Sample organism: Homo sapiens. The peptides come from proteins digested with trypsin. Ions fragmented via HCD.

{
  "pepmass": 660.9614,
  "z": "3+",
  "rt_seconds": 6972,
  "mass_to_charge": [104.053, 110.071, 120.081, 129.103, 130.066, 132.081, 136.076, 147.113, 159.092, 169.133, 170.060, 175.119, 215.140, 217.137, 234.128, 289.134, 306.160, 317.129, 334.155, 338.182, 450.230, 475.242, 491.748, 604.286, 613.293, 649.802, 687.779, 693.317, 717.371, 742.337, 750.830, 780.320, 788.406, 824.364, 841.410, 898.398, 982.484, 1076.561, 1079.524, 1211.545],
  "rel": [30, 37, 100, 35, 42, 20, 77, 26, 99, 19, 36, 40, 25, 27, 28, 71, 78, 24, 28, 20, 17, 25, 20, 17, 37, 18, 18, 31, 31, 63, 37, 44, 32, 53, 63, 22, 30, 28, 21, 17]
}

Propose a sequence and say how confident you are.
WFFDSSGGN(deam)GHALEHYR
How sure: 99%

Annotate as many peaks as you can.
{"imm H": 110.071, "imm F": 120.081, "imm Y": 136.076, "imm W": 159.092, "y1": 175.119, "a2": 306.160, "b2": 334.155, "y2": 338.182, "y3": 475.242, "y8 2+": 491.748, "y4": 604.286, "y12 2+": 649.802, "y13 2+": 693.317, "y5": 717.371, "y14 2+": 750.830, "y6": 788.406, "y15 2+": 824.364, "y8": 982.484, "y11": 1211.545}

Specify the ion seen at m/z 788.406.
The ion y6 gives the peak at m/z 788.406; it corresponds to the last 6 residues (ALEHYR), charge 1+.

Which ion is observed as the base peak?
The ion imm F gives the peak at m/z 120.081; it corresponds to the immonium ion of phenylalanine.

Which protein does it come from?
Ubiquitin carboxyl-terminal hydrolase 13 (USP13, Q92995), residues 234 to 250.